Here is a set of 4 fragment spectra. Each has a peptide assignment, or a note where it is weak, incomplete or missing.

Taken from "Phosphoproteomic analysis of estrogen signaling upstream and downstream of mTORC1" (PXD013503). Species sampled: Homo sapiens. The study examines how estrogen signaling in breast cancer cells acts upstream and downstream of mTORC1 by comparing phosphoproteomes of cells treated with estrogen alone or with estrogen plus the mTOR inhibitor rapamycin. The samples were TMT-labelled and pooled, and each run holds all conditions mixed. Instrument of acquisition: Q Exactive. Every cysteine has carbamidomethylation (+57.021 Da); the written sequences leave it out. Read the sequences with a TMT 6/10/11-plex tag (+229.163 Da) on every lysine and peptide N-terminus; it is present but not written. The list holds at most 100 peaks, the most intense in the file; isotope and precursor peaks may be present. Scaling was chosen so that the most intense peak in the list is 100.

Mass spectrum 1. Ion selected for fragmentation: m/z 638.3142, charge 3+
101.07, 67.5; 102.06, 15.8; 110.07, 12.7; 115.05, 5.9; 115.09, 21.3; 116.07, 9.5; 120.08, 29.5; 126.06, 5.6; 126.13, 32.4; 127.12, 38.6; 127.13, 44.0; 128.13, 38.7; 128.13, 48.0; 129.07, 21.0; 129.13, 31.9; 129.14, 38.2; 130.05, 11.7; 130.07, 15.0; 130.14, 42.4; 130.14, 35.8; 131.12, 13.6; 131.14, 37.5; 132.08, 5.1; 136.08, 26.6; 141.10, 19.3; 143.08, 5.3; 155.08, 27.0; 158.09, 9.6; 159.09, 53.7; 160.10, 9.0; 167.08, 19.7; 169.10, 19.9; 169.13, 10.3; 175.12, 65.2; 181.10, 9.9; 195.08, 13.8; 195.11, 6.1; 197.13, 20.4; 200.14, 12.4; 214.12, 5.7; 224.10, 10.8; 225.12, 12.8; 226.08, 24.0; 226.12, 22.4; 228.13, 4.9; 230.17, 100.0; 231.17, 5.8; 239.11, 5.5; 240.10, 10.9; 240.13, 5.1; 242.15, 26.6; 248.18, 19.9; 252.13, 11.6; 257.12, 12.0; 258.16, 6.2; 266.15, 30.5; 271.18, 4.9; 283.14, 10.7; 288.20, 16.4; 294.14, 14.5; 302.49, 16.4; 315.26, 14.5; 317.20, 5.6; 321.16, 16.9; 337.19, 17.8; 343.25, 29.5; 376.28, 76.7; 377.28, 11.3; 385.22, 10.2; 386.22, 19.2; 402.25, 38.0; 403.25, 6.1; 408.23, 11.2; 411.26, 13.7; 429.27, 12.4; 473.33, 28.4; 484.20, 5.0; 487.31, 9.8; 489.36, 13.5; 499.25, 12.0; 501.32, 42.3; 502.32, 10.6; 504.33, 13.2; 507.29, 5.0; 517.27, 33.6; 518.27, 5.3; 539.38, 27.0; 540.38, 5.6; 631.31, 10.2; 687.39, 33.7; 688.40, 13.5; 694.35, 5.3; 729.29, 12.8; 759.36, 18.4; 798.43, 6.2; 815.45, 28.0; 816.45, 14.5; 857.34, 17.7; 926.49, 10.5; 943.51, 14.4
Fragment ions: 175.12 y1 +R, 288.20 y2 +L, 402.25 y3 +N, 501.32 y4 +V, 687.39 y5 +W, 815.45 y6 +Q, 408.23 y6^2, 943.51 y7 +Q, 317.20 b1 +S, 484.20 b2 +S[Phospho], 729.29 b4 +MN, 857.34 b5 +Q, 158.09 y1-17, 271.18 y2-17, 385.22 y3-17, 798.43 y6-17, 926.49 y7-17, 386.22 b2-98, 517.27 b3-98, 631.31 b4-98, 759.36 b5-98, 101.07 immonium Q, 159.09 immonium W, 230.17 tag ion, 126.13 reporter ion, 127.12 reporter ion, 127.13 reporter ion, 128.13 reporter ion, 128.13 reporter ion, 129.13 reporter ion, 129.14 reporter ion, 130.14 reporter ion, 130.14 reporter ion, 131.14 reporter ion, 160.10 immonium W 13C, 231.17 tag ion 13C, 403.25 y3 13C, 502.32 y4 13C, 518.27 b3-98 13C, 688.40 y5 13C, 816.45 y6 13C
Proposed peptides:
  SS[Phospho]MNQLQQWVNLR (almost certain, 98%)
Error: -1.1 ppm
Taxon: Homo sapiens

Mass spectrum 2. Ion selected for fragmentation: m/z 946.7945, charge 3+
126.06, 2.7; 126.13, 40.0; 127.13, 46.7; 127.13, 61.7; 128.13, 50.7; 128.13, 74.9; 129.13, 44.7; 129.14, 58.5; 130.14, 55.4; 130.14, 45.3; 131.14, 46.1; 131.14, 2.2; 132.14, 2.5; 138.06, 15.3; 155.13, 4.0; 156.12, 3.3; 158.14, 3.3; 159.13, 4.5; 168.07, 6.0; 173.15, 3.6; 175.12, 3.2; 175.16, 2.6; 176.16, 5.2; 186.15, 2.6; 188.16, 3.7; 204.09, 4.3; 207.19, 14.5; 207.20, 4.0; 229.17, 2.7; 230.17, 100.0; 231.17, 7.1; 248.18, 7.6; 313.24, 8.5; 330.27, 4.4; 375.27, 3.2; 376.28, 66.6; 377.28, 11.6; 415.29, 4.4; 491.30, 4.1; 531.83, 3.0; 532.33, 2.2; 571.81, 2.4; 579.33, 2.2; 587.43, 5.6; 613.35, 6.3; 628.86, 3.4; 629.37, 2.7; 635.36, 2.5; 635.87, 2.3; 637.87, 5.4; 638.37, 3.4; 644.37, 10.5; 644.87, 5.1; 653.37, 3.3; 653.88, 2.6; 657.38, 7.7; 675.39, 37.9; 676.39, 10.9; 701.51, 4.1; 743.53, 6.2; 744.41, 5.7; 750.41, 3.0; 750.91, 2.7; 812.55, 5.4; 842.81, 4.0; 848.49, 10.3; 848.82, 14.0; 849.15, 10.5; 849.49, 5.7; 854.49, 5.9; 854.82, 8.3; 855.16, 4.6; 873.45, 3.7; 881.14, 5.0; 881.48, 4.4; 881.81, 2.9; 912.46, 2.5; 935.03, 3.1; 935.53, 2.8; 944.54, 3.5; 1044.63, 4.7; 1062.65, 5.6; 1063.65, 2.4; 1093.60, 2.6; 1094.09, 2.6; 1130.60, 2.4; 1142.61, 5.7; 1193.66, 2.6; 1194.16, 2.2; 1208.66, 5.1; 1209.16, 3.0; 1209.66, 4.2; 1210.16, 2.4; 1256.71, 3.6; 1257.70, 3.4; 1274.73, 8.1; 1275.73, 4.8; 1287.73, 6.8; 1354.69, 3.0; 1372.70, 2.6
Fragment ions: nothing assigned
Proposed peptides: unknown

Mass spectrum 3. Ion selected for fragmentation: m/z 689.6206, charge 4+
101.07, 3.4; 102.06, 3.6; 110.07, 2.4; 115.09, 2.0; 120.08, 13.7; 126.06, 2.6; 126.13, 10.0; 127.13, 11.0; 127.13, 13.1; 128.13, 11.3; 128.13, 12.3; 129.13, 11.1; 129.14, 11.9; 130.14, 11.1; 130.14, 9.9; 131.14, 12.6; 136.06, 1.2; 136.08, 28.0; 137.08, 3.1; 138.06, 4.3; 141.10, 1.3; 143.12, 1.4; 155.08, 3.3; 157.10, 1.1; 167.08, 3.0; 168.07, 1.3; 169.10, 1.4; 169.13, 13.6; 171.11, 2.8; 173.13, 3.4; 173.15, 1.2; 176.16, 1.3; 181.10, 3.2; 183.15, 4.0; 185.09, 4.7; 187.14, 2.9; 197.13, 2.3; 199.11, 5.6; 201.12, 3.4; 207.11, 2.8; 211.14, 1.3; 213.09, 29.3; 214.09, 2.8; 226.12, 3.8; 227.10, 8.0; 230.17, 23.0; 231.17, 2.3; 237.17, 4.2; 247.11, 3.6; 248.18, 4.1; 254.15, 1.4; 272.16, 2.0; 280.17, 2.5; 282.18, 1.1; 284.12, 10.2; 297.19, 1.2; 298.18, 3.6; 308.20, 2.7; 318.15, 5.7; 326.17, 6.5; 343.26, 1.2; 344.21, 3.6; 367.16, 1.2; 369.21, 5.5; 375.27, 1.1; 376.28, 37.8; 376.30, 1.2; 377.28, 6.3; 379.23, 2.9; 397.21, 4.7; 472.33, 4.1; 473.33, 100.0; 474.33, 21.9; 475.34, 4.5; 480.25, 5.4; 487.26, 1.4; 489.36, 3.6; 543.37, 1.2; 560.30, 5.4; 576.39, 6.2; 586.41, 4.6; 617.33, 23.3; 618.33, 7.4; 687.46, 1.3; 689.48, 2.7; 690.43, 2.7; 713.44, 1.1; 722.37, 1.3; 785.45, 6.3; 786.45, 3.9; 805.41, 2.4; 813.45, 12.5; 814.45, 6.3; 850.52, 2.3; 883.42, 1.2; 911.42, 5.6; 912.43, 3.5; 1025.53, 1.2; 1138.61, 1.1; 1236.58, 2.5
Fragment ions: 376.28 y1 +K, 473.33 y2 +P, 237.17 y2^2, 586.41 y3 +I, 687.46 y4 +T, 850.52 y5 +Y, 344.21 b1 +N, 911.42 b6, 1236.58 b9 +PDL, 560.30 b3-98, 617.33 b4-98, 813.45 b6-98, 1025.53 b8-98, 1138.61 b9-98, 883.42 a6, 143.12 GI-28 internal, 155.08 GP internal, 169.13 PV-28 internal, 171.11 GI internal, 173.13 TV-28 internal, 183.15 LP-28 internal, 185.09 PD-28 internal, 197.13 PV internal, 199.11 PE-28 internal, 201.12 TV internal, 211.14 LP internal, 213.09 PD internal, 227.10 PE internal, 254.15 GPV internal, 272.16 GIT internal, 284.12 PEG internal, 326.17 PDL internal, 397.21 LPEG internal, 102.06 immonium E, 120.08 immonium F, 136.08 immonium Y, 230.17 tag ion, 126.13 reporter ion, 127.13 reporter ion, 127.13 reporter ion, 128.13 reporter ion, 128.13 reporter ion, 129.13 reporter ion, 129.14 reporter ion, 130.14 reporter ion, 130.14 reporter ion, 131.14 reporter ion, 137.08 immonium Y 13C, 214.09 PD internal 13C, 231.17 tag ion 13C, 377.28 y1 13C, 474.33 y2 13C, 475.34 y2 13C2, 618.33 b4-98 13C, 814.45 b6-98 13C, 912.43 b6 13C
Proposed peptides:
  NFS[Phospho]GPVPDLPEGITVAYTIPK picked at isotope +2 (almost certain, 99%)
Taxon: Homo sapiens

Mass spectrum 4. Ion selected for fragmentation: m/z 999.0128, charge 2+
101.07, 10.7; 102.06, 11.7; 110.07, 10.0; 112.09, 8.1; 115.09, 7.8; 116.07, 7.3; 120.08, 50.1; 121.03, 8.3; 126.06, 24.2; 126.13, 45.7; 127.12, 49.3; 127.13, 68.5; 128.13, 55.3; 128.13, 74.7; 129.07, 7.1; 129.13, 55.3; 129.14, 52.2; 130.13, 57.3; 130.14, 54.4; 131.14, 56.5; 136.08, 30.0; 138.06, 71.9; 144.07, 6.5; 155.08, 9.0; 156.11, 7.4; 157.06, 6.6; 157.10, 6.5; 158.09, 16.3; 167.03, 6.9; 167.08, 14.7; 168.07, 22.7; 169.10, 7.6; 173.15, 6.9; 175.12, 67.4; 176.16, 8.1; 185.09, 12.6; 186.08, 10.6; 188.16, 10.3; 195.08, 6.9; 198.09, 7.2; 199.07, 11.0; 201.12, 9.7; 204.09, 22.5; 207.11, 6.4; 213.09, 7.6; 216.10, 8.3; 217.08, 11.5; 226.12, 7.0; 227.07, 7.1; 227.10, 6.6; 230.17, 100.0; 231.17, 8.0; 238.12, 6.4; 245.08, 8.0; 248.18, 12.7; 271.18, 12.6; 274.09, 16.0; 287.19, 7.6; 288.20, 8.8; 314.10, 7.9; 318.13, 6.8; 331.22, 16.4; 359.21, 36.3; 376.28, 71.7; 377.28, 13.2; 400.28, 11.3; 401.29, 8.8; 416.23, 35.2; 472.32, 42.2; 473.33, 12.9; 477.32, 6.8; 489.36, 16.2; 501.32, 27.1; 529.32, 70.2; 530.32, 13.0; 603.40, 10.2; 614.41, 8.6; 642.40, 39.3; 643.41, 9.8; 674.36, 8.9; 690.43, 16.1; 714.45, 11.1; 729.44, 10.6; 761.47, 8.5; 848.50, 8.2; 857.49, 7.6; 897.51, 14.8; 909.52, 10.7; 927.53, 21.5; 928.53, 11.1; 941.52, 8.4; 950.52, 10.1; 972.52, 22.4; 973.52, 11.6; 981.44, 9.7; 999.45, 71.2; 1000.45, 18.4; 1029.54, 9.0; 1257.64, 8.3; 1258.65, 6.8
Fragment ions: 175.12 y1 +R, 288.20 y2 +L, 401.29 y3 +L, 472.32 y4 +A, 714.45 y6 +LE, 359.21 b1 +E, 416.23 b2 +G, 529.32 b3 +L, 642.40 b4 +I, 729.44 b5 +S, 857.49 b6 +Q, 972.52 b7 +D, 1029.54 b8 +G, 158.09 y1-17, 271.18 y2-17, 927.53 y9-98, 1257.64 y12-98, 331.22 a1, 501.32 a3, 614.41 a4, 101.07 immonium Q, 102.06 immonium E, 112.09 immonium R-17, 230.17 tag ion, 126.13 reporter ion, 127.12 reporter ion, 127.13 reporter ion, 128.13 reporter ion, 128.13 reporter ion, 129.13 reporter ion, 129.14 reporter ion, 130.13 reporter ion, 130.14 reporter ion, 131.14 reporter ion, 231.17 tag ion 13C, 473.33 y4 13C, 530.32 b3 13C, 643.41 b4 13C, 928.53 y9-98 13C, 973.52 b7 13C, 1258.65 y12-98 13C
Proposed peptides:
  EGLISQDGSS[Phospho]LEALLR (about even, 55%)
  EGLISQDGS[Phospho]SLEALLR (about even, 45%)
Taxon: Homo sapiens